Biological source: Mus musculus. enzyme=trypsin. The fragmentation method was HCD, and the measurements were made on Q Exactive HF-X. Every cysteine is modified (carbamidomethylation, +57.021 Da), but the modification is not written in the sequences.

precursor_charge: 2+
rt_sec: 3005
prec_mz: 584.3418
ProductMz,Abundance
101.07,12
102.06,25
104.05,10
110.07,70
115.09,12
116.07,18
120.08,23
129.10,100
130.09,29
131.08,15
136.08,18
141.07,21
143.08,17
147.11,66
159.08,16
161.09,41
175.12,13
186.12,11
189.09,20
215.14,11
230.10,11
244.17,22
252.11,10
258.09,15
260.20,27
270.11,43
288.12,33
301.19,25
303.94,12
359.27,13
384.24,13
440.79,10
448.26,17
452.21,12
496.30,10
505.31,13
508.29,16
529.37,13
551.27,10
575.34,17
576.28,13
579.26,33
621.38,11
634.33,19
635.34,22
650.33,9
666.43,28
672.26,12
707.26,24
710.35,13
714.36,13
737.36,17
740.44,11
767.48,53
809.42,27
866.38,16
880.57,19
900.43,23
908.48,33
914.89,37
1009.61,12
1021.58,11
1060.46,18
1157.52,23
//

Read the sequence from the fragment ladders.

The precursor at m/z 584.3418, charge 2+, has a neutral mass of 1166.669 Da.

y ladder, starting at 19.018 for water plus a proton, read from the C-terminus:
y1 147.11: +128.09 = K
y2 260.20: +113.09 = L/I
y3 359.27: +99.07 = V
y5 529.37: +170.10 = a gap that could be A + V, or G + L/I
y6 666.43: +137.06 = H
y7 767.48: +101.05 = T
y8 880.57: +113.09 = L/I
y9 1009.61: +129.04 = E
Last y ion to whole peptide (MH+): 158.07 = a gap that could be A + S, or G + T

b series (read from the N-terminus; start 1.007, a proton):
b2 159.08: +158.07 = a gap that could be A + S, or G + T
b3 288.12: +129.04 = E
b? 710.35: +422.23 = a gap (residues unknown)
b? 809.42: +99.07 = V
b? 908.48: +99.06 = V
b? 1021.58: +113.10 = L/I
What is left from the last b ion to MH+ less water: 128.09 = K

Joining the ladders at b 710.35 and y 529.37: 71.04 = A

These steps get as far as {158.07}ELTHAVVLK, leaving the gaps open. I and L are not distinguished.

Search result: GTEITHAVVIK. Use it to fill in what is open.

158.07 Da is GT, whose residues add up to 158.069.
The peptide's calculated mass is 1166.666 Da.

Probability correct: 99%
Explained peaks: imm E (102.06), imm H (110.07), y1-H2O+ (129.10), y1-NH3+ (130.09), a2+ (131.08), b2-H2O+ (141.07), y1+ (147.11), b2+ (159.08), IT internal (215.14), y2+ (260.20), b3-H2O+ (270.11), b3+ (288.12), y3+ (359.27), y7++ (384.24), y8++ (440.79), y9-H2O++ (496.30), y9++ (505.31), y5+ (529.37), parent-H2O++ (575.34), y6+ (666.43), b7+ (710.35), y7+ (767.48), b8+ (809.42), y8+ (880.57), b9+ (908.48), y9+ (1009.61), b10+ (1021.58)